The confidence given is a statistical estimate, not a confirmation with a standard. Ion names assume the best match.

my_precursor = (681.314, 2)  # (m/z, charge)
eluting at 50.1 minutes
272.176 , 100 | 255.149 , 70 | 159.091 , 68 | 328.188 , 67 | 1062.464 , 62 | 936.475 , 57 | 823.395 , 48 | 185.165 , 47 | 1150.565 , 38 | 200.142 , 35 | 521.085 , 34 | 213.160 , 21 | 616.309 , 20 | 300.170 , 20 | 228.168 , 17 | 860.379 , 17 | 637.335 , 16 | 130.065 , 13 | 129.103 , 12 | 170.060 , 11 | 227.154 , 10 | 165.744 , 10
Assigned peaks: y5 (616.309), y7 (860.379), y9 (1062.464), b2 (300.170), y1-H2O (129.103), a2 (272.176), immonium W (159.091)
Peptide: WLAMDEPDWAK
Assignment confidence: 90%
Molecular formula: C63H88N14O18S; Monoisotopic mass: 1360.6122 Da; Share of listed intensity explained: 38%; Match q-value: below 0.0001; Protein: ABC transporter-associated protein SufB (sufB, A0A0H3C9H3); Taxon: Caulobacter vibrioides; Order not shown by the fragments: W1-L2, A3-M4, D5-E6, P7-K11

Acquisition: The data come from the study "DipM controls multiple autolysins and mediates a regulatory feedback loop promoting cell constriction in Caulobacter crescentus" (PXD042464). The analysed material came from Caulobacter vibrioides. Experimental condition: strain: NA1000 derivative; material: cells; extract: anti-FLAG co-immunoprecipitation after formaldehyde crosslinking. Enzymatic digestion was performed using trypsin. Fragmentation by HCD; spectra measured on Q Exactive Plus.